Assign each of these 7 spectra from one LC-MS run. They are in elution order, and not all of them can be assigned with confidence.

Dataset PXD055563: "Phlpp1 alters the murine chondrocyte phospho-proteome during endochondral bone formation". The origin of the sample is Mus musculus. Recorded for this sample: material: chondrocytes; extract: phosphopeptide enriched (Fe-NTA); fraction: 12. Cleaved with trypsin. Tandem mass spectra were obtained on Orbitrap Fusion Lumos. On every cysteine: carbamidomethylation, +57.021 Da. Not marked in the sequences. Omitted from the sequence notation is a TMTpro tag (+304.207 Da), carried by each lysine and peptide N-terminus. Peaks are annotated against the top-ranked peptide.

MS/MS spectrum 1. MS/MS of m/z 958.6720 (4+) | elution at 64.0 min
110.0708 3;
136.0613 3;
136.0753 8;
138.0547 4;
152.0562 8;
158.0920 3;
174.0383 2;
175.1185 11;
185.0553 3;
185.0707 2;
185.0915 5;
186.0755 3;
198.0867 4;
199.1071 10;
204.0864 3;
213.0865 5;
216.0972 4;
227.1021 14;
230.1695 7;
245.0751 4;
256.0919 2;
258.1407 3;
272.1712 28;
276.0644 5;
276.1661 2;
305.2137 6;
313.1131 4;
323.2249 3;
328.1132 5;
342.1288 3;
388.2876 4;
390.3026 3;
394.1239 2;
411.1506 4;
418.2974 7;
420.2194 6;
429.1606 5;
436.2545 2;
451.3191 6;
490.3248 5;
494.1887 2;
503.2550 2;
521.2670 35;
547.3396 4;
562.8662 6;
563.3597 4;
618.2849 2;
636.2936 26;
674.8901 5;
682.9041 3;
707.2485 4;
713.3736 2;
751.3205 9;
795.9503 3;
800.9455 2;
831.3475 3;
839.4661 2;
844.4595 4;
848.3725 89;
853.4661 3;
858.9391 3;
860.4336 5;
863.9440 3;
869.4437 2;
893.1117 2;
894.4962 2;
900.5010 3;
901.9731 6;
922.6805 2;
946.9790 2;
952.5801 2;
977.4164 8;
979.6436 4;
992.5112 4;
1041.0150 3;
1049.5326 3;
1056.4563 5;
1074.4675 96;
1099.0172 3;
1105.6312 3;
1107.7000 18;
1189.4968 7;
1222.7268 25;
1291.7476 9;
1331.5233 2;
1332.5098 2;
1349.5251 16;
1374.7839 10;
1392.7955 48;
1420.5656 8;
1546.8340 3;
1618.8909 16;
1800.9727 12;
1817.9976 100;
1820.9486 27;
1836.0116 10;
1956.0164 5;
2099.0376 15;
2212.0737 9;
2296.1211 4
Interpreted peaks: y(1) +R = 175.1185; y(2) +T = 276.1661; y(4) +GS = 420.2194; y(5) +T = 521.2670; y(6) +D = 636.2936; y(7) +D = 751.3205; y(8) +P = 848.3725; y(9) +E = 977.4164; y(10) +P = 1074.4675; y(11) +D = 1189.4968; y(12) +C = 1349.5251; y(13) +A = 1420.5656; b(1) +L = 418.2974; b(2) +E = 547.3396; b(3) +K = 979.6436; b(3)++ = 490.3248; b(4) +Q = 1107.7000; b(5) +N(+0.98) = 1222.7268; b(9)++ = 858.9391; b(13)++ = 1099.0172; y(1)-NH3 = 158.0920; y(5)-H2O = 503.2550; y(6)-H2O = 618.2849; y(8)-NH3 = 831.3475; y(10)-H2O = 1056.4563; y(12)-H2O = 1331.5233; y(12)-NH3 = 1332.5098; b(6)-H3PO4 = 1291.7476; b(7)-H3PO4 = 1392.7955; b(9)-H3PO4 = 1618.8909; b(10)-H3PO4++ = 853.4661; b(11)-H3PO4 = 1820.9486; b(12)-H3PO4++ = 992.5112; b(13)-H3PO4 = 2099.0376; a(1) = 390.3026; int(DP-CO) = 185.0915; int(NT-H2O) = 198.0867; int(TP) = 199.1071; int(DP) = 213.0865; int(NT) = 216.0972; int(PE) = 227.1021; int(CD) = 276.0644; int(PDD) = 328.1132; int(DPE) = 342.1288; int(DYD) = 394.1239; int(PESD) = 429.1606; int(YDNT) = 494.1887; int(PESDYD) = 707.2485; Imm-Y = 136.0753; cleaved tag = 305.2137
Call: LEKQN(+0.98)S(+79.97)TPESDYDNTACDPEPDDTGSTR (highly likely)
Share of listed intensity explained: 66% | Bond coverage: 19 of 27 | Organism: Mus musculus | Residues the ladder does not order: S6-E9, S10-D13, N14-T15, G25-S26

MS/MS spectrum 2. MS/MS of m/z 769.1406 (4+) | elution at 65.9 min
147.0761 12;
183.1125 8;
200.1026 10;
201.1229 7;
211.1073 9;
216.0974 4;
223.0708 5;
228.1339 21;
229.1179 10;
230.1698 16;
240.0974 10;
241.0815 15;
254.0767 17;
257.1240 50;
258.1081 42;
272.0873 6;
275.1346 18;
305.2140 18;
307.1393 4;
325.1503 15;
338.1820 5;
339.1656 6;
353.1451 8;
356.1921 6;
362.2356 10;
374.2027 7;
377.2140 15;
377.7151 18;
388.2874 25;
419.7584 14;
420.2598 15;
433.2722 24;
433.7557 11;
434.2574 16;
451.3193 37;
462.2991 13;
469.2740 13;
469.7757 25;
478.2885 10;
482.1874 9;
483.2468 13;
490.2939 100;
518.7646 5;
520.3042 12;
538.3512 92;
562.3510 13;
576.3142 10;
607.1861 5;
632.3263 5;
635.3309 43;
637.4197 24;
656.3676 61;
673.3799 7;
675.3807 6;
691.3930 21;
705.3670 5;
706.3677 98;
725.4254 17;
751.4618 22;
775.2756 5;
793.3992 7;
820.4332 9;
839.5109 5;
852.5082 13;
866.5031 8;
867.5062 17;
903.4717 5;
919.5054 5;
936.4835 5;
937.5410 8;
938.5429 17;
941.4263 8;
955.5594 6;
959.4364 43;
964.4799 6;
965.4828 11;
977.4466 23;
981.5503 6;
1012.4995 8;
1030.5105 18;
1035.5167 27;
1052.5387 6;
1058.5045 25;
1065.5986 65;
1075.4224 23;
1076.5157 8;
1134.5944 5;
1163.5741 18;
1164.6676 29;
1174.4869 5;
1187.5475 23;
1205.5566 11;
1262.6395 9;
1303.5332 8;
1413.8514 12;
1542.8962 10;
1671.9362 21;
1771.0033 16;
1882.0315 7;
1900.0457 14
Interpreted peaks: y(1) +K = 451.3193; y(2) +S = 538.3512; y(3) +V = 637.4197; y(4) +N = 751.4618; y(5) +T = 852.5082; y(6) +E = 981.5503; y(7) +K = 1413.8514; y(8) +E = 1542.8962; y(9) +E = 1671.9362; y(10) +V = 1771.0033; y(11) +E = 1900.0457; b(1) +Q = 433.2722; b(2) +S = 520.3042; b(3) +N(+0.98) = 635.3309; b(4) +A = 706.3677; b(7) +S(+79.97)SD = 1075.4224; b(8) +V = 1174.4869; b(9) +E = 1303.5332; y(11)-H2O = 1882.0315; b(7)-H3PO4 = 977.4466; b(8)-H3PO4 = 1076.5157; b(9)-H3PO4 = 1205.5566; int(EEK-H2O) = 673.3799; int(EEK) = 691.3930; int(EEKE) = 820.4332; cleaved tag = 305.2140
Call: QSN(+0.98)AS(+79.97)SDVEVEEKETNVSK (highly likely)
Share of listed intensity explained: 34% | Bond coverage: 16 of 18 | Organism: Mus musculus | Residues the ladder does not order: S5-D7

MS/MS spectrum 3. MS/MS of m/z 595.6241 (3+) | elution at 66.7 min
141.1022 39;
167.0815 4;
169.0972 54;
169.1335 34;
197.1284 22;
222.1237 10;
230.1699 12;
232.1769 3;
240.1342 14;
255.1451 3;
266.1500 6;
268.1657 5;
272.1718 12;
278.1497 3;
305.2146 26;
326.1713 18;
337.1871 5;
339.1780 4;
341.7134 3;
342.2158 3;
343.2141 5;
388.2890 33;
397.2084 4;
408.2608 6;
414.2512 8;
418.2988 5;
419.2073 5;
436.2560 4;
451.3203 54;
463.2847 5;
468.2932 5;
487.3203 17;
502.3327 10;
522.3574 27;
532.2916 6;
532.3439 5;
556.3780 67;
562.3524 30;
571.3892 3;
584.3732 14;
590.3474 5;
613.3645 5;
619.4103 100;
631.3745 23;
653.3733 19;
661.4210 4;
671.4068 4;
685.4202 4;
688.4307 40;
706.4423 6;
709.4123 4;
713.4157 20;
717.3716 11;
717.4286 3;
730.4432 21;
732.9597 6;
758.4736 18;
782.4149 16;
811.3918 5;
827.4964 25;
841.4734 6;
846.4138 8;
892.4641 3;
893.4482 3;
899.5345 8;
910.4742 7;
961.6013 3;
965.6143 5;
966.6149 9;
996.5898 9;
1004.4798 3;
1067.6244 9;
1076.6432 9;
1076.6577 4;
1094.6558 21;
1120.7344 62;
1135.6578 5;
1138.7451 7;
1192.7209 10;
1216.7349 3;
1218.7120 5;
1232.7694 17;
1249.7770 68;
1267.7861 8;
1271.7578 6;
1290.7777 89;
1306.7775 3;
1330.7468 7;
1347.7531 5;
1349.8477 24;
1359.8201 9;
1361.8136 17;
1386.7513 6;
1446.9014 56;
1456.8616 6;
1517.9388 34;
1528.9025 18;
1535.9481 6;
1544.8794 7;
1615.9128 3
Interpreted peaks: y(2) +PR = 272.1718; y(3) +M(+15.99) = 419.2073; y(4) +L = 532.2916; y(6) +GQ = 717.3716; y(7) +E = 846.4138; b(1) +L = 418.2988; b(4) +S(+79.97)PE = 811.3918; y(2)-NH3 = 255.1451; y(4)-CH4SO = 468.2932; y(6)-CH4SO = 653.3733; y(7)-CH4SO = 782.4149; y(8)-CH4SO = 910.4742; b(2)-H3PO4 = 487.3203; b(3)-H3PO4 = 584.3732; b(4)-H3PO4 = 713.4157; b(5)-H3PO4 = 841.4734; cleaved tag = 305.2146
Call: LS(+79.97)PEQEGQLM(+15.99)PR (highly likely)
Share of listed intensity explained: 12% | Bond coverage: 7 of 11 | Organism: Mus musculus | Residues the ladder does not order: S2-E4, G7-Q8, P11-R12

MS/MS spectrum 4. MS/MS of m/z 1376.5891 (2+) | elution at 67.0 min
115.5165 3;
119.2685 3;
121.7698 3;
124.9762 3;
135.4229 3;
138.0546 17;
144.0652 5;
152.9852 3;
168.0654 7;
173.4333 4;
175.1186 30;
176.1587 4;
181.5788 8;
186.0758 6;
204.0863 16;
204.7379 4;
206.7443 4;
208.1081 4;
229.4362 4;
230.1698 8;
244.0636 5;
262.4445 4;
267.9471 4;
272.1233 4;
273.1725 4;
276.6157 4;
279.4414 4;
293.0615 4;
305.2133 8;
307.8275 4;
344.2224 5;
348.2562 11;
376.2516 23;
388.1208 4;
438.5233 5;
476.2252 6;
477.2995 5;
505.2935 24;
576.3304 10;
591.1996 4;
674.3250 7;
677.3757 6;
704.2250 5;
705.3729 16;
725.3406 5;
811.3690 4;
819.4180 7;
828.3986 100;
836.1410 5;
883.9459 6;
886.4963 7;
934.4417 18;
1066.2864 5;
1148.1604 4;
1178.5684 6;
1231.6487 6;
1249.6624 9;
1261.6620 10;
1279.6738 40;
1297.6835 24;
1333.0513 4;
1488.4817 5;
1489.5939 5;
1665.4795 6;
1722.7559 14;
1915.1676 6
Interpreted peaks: y(1) +R = 175.1186; y(3) +WD = 476.2252; y(5) +PT = 674.3250; y(7) +PG = 828.3986; b(1) +A = 376.2516; b(2) +E = 505.2935; b(3) +A = 576.3304; b(4) +E = 705.3729; b(5) +N = 819.4180; b(6) +N(+0.98) = 934.4417; y(7)-NH3 = 811.3690; a(1) = 348.2562; a(2) = 477.2995; a(4) = 677.3757; cleaved tag = 305.2133
Call: AEAENN(+0.98)S(+79.97)GVESSGYGSPGPTWDR (more likely than not)

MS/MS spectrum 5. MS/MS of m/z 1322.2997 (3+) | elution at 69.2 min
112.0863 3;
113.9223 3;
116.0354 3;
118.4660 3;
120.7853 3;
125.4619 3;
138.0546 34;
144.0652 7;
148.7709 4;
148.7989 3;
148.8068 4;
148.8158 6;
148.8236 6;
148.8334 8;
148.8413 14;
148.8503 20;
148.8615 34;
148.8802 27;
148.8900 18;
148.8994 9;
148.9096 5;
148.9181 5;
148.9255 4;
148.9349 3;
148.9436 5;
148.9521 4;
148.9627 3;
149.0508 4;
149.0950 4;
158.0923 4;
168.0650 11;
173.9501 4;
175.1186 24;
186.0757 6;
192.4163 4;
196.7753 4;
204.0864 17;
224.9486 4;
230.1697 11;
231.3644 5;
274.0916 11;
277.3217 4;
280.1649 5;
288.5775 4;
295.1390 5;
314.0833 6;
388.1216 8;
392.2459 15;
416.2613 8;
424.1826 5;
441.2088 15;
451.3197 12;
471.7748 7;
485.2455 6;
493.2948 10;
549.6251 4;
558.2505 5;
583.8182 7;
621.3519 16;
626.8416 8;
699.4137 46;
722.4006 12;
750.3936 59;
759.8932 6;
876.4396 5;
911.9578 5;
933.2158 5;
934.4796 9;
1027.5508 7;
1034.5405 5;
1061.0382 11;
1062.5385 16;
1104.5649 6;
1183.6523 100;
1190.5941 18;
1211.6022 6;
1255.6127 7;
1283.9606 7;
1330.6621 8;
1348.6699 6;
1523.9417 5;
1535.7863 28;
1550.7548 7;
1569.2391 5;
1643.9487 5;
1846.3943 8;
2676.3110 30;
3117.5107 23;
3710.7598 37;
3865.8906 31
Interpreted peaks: y(1) +R = 175.1186; y(4) +AGL = 416.2613; y(7) +PSV = 699.4137; y(9)++ +SR = 471.7748; y(12) +PGS = 1183.6523; b(1) +S = 392.2459; b(2) +T = 493.2948; b(3) +Q = 621.3519; b(4) +E = 750.3936; b(6) +PS = 934.4796; b(7) +Q = 1062.5385; b(8) +Q = 1190.5941; y(1)-NH3 = 158.0923; y(12)-NH3++ = 583.8182; y(13)-H3PO4++ = 626.8416; y(16)-H3PO4 = 1535.7863; y(18)-H3PO4++ = 876.4396; y(19)-H3PO4++ = 911.9578; y(26)-H3PO4++ = 1211.6022; y(33)-H3PO4 = 3117.5107; a(4) = 722.4006; a(7) = 1034.5405; int(PSQQ) = 441.2088; int(PGSSR) = 485.2455; Imm-R-NH3 = 112.0863
Call: STQEPSQQPASSGASPLSASEGPES(+79.97)PGSSRPSVAGLR (highly likely)
Share of listed intensity explained: 44% | Bond coverage: 12 of 36 | Organism: Mus musculus | Specificity: one end was not made by the enzyme | Residues the ladder does not order: P5-S6, P9-S25, P26-S28, S29-R30, P31-V33, A34-L36

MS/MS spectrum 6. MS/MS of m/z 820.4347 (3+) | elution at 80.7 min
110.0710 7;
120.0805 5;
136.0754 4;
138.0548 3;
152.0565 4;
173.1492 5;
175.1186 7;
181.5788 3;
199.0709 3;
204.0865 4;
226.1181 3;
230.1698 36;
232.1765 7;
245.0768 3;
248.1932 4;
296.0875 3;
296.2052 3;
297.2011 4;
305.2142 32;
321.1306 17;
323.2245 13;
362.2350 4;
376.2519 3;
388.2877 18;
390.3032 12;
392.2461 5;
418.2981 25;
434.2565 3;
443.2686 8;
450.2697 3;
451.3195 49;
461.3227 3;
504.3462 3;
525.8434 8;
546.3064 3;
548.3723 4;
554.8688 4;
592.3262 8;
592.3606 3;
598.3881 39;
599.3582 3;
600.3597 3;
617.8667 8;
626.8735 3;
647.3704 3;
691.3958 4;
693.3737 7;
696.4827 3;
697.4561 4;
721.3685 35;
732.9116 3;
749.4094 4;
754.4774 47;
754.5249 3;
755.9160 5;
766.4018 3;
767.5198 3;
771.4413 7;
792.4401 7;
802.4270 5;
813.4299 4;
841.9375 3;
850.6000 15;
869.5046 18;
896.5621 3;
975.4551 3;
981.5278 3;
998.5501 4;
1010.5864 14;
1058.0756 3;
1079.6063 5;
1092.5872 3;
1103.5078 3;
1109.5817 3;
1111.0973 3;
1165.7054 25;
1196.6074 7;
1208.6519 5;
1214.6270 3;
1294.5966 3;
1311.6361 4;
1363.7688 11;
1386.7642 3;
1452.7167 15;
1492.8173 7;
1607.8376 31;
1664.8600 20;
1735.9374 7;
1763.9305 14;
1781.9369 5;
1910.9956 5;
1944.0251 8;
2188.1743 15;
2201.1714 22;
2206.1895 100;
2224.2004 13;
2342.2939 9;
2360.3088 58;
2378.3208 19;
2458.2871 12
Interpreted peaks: y(1) +K = 451.3195; y(2) +F = 598.3881; y(3) +V = 697.4561; y(4) +G = 754.4774; y(5) +N(+0.98) = 869.5046; y(6) +E = 998.5501; y(8) +S(+79.97)E = 1294.5966; b(1) +I = 418.2981; b(2) +K = 850.6000; b(3)++ +A = 461.3227; b(4)++ +E = 525.8434; b(5) +D = 1165.7054; y(6)-NH3 = 981.5278; y(7)-H2O = 1109.5817; y(8)-H3PO4 = 1196.6074; y(9)-H3PO4 = 1311.6361; y(12)-H3PO4 = 1944.0251; b(6)-H3PO4++ = 617.8667; b(7)-H3PO4 = 1363.7688; b(8)-H3PO4 = 1492.8173; b(9)-H3PO4 = 1607.8376; b(10)-H3PO4 = 1664.8600; b(11)-H3PO4 = 1763.9305; b(12)-H3PO4 = 1910.9956; a(1) = 390.3032; Imm-F = 120.0805; cleaved tag = 305.2142
Call: IKAEDS(+79.97)EEN(+0.98)GVFK (highly likely)
Share of listed intensity explained: 39% | Bond coverage: 11 of 12 | Organism: Mus musculus | Residues the ladder does not order: S6-E7

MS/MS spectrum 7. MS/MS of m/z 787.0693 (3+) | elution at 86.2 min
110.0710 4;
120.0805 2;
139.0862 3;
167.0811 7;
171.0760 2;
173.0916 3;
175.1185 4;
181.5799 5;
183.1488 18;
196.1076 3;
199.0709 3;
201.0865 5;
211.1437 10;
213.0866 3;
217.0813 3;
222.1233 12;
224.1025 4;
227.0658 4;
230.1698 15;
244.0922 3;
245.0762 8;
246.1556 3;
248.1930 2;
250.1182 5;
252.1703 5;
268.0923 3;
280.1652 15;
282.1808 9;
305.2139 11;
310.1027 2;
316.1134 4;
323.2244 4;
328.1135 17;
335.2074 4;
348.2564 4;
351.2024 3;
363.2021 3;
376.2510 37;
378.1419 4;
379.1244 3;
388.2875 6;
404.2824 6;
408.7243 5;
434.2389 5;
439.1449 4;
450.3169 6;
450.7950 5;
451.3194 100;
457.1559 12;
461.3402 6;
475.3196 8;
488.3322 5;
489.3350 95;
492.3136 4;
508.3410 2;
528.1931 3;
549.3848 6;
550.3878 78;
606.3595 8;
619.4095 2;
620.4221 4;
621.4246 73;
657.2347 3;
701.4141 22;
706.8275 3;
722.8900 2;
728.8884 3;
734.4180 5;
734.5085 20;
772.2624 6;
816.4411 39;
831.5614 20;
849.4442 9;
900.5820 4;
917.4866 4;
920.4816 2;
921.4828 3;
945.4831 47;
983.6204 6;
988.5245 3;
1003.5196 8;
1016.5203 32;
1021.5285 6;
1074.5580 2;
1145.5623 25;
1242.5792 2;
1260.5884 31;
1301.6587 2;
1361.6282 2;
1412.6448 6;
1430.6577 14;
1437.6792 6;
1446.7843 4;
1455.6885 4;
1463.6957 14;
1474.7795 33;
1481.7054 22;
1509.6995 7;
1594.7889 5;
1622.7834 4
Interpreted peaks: y(1) +K = 451.3194; y(2) +V = 550.3878; y(3) +A = 621.4246; y(4) +L = 734.5085; y(5) +P = 831.5614; b(1) +A = 376.2510; b(2) +L = 489.3350; b(4) +PD = 701.4141; b(5) +D = 816.4411; b(6) +E = 945.4831; b(7) +A = 1016.5203; b(8) +E = 1145.5623; b(9) +D = 1260.5884; b(10) +T = 1361.6282; y(6)-H3PO4 = 900.5820; y(6)-H3PO4++ = 450.7950; b(9)-H2O = 1242.5792; b(11)-H3PO4 = 1430.6577; a(1) = 348.2564; a(2) = 461.3402; a(6) = 917.4866; a(7) = 988.5245; int(EA-CO) = 173.0916; int(LP-CO) = 183.1488; int(DT-H2O) = 199.0709; int(EA) = 201.0865; int(LP) = 211.1437; int(PD) = 213.0866; int(DT) = 217.0813; int(DE-H2O) = 227.0658; int(DE) = 245.0762; int(PLA) = 282.1808; int(DEA) = 316.1134; int(PDD) = 328.1135; int(S(+79.97)PL) = 378.1419; int(PDDE) = 457.1559; int(PDDEA) = 528.1931; int(PDDEAE) = 657.2347; cleaved tag = 305.2139
Call: ALPDDEAEDTS(+79.97)PLAVK (almost certain)
Share of listed intensity explained: 69% | Bond coverage: 14 of 15 | Organism: Mus musculus | Specificity: one end was not made by the enzyme | Residues the ladder does not order: P3-D4